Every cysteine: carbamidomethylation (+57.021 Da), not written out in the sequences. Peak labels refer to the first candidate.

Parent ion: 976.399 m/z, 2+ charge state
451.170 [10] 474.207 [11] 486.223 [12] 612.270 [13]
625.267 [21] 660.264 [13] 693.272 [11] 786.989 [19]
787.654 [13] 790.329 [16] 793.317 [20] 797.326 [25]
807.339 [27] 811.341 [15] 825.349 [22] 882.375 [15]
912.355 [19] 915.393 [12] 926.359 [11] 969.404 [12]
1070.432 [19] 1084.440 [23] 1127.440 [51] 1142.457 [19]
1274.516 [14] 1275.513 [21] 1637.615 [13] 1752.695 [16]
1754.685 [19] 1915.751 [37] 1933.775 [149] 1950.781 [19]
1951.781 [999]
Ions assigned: -
Candidates, best first: unknown

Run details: Sample origin: Phytophthora nicotianae. Experimental condition: material: zoospore cell body membrane fraction; time: zoospore stage; medium: V8 liquid medium, then 2% water agar for 7 days, zoospores released in water; extract: membrane-enriched (Mem-PER), SDS-PAGE gel band in-gel tryptic digest. Cleavage enzyme: trypsin. Instrument = timsTOF Pro.